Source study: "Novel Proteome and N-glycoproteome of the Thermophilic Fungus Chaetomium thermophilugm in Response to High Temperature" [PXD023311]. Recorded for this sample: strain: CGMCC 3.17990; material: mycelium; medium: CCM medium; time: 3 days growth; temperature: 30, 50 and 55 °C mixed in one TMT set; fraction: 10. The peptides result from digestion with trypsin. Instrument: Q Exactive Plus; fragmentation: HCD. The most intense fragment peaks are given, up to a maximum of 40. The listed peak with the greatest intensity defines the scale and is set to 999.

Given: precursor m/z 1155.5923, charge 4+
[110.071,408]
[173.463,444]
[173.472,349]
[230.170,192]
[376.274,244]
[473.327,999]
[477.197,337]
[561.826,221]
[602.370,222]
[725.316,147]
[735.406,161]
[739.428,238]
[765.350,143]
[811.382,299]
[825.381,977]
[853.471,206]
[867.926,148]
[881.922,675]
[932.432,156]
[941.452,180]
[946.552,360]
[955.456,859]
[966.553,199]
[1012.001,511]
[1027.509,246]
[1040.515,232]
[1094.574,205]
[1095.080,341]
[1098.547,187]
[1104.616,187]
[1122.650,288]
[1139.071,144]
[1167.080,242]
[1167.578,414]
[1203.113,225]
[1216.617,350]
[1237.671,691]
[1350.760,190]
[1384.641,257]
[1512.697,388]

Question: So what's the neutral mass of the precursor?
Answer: 4618.340 Da. Working: subtract the proton mass 1.00728 from the m/z, then multiply by 4.

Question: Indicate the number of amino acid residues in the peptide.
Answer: Residues: 38.

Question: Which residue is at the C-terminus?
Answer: Lysine (K).

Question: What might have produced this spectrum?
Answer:
#1 [TMT6plex]-FMNLYEAGGGDQHLFIGPVGVPTYDFTLIN[Deamidated]GVINHEPK[TMT6plex] (prob. 0.99)

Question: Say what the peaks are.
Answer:
m/z 110.07: imm H
m/z 230.17: whole tag
m/z 376.27: y1+
m/z 473.33: y2+
m/z 477.20: internal PTYD
m/z 561.83: y8++
m/z 602.37: y3+
m/z 725.32: internal PTYDFT
m/z 735.41: b4+
m/z 739.43: y4+
m/z 825.38: b13++
m/z 853.47: y5+
m/z 881.92: b14++
m/z 955.46: b15++
m/z 966.55: y6+
m/z 1012.00: b16++
m/z 1027.51: b6+
m/z 1040.52: b17++
m/z 1094.57: y17++
m/z 1095.08: y17++ isotope
m/z 1098.55: b7+
m/z 1122.65: y8+
m/z 1167.08: b20++
m/z 1167.58: b20++ isotope
m/z 1216.62: b21++
m/z 1237.67: y9+
m/z 1350.76: y10+
m/z 1384.64: b11+
m/z 1512.70: b12+